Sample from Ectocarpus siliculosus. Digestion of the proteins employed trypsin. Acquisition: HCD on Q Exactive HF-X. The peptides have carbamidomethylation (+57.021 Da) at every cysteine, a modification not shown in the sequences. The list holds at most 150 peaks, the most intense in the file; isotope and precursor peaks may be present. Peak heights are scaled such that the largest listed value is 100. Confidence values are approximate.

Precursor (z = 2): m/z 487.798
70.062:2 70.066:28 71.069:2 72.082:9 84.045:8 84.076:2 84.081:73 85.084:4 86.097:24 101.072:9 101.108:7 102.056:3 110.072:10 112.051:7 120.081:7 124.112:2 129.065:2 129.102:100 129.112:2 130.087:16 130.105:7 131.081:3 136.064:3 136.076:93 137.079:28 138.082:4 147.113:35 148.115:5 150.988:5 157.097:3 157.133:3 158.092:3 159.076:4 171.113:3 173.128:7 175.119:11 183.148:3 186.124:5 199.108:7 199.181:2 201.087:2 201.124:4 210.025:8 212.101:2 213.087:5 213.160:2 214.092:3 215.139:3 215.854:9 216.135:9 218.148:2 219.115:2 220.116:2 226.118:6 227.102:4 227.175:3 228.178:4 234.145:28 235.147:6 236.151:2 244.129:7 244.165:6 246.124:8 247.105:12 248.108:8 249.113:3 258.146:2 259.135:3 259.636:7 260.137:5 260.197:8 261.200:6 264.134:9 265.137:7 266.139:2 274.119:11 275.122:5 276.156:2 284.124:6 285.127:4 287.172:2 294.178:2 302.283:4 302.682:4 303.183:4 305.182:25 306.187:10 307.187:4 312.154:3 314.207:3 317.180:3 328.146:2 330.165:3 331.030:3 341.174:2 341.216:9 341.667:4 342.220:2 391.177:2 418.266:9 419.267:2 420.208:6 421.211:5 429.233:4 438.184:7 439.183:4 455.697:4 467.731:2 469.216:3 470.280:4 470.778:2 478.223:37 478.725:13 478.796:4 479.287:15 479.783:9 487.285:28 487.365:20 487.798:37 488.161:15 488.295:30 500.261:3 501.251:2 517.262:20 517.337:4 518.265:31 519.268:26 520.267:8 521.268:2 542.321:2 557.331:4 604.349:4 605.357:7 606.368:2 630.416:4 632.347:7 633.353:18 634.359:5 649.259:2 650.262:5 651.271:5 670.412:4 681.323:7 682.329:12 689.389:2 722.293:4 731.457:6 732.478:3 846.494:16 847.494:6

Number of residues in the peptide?
9 residues.

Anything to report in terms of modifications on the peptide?
No, none.

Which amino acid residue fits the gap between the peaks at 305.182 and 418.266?
The observed gap, 113.084, agrees with the residue mass of leucine or isoleucine (L/I), 113.084.

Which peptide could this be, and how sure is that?
KDTLVLASK - 0.99

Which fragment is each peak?
mz,ion
72.082,immonium V
84.081,immonium K-NH3
85.084,immonium K-NH3 M+1
86.097,immonium L/I
101.108,a1
129.102,y1-H2O
130.087,y1-NH3
130.105,y1-H2O M+1
147.113,y1
148.115,y1 M+1
201.124,y4-NH3(2+)
216.135,a2
226.118,b2-H2O
227.102,b2-NH3
234.145,y2
235.147,y2 M+1
236.151,y2 M+2
244.129,b2
287.172,y3-H2O
305.182,y3
306.187,y3 M+1
307.187,y3 M+2
312.154,int. DTL-H2O
314.207,int. TLV
317.180,a3
330.165,int. DTL
418.266,y4
419.267,y4 M+1
429.233,int. DTLV
478.796,prec-H2O(2+)
479.287,prec-NH3(2+)
487.798,prec(2+)
488.295,prec(2+) M+1
517.337,y5
557.331,b5
630.416,y6
670.412,b6
846.494,y8
847.494,y8 M+1